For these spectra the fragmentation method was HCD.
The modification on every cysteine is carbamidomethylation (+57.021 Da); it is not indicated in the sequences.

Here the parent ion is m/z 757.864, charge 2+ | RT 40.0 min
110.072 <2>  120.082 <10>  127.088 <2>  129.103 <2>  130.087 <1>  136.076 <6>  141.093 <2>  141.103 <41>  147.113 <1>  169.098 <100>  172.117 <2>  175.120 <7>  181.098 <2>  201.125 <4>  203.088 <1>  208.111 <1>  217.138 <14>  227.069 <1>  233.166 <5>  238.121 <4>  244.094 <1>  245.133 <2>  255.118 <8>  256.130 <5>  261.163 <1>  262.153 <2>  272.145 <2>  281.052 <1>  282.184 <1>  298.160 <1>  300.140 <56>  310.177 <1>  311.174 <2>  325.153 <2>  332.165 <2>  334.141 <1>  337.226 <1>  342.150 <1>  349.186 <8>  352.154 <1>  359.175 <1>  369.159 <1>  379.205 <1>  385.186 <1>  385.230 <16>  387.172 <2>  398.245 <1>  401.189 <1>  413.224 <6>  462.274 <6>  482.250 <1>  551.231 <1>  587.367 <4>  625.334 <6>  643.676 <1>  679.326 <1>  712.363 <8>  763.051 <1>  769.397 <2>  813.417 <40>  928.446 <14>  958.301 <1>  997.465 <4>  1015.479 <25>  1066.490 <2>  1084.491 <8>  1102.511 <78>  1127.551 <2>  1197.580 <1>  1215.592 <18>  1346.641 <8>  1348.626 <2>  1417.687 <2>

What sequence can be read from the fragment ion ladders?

Precursor m/z 757.864, charge 2+, neutral mass 1513.713 Da.

We read the y series from the C-terminus, starting from water plus a proton (19.018):
y1 175.120: +156.102 = R
y2 262.153: +87.033 = S
y3 349.186: +87.033 = S
y4 462.274: +113.088 = L/I
y5 625.334: +163.060 = Y
y6 712.363: +87.029 = S
y7 813.417: +101.054 = T
y8 928.446: +115.029 = D
y9 1015.479: +87.033 = S
y10 1102.511: +87.032 = S
y11 1215.592: +113.081 = L/I
y12 1346.641: +131.049 = M
y13 1417.687: +71.046 = A
How far from the last y ion to MH+? 97.03 = P

The b-ion series, read from the N-terminus, with a start of 1.007 (one proton):
b2 169.098: +168.091 = a gap, perhaps A + P
b3 300.140: +131.042 = M
b4 413.224: +113.084 = L/I

With a calculated mass of 1513.708 Da, PAMISSDTSYLSSR is the matched peptide. Caveat: nothing in these steps tells L from I.

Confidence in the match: 99%
Peak assignments: y1 175.12; y2 262.15; y3 349.19; y4 462.27; y5 625.33; y6 712.36; y7 813.42; y8 928.45; y9 1015.48; y10 1102.51; y11 1215.59; y12 1346.64; y13 1417.69; b2 169.10; b3 300.14; b4 413.22; y9-H2O 997.47; y10-H2O 1084.49; y11-H2O 1197.58; b5-H2O 482.25; a2 141.10; a3 272.15; a4 385.23; IS internal 201.13; AM internal 203.09; MI-CO internal 217.14; MI internal 245.13; MIS internal 332.17; TSY-H2O internal 334.14; TSY internal 352.15; imm. Y 136.08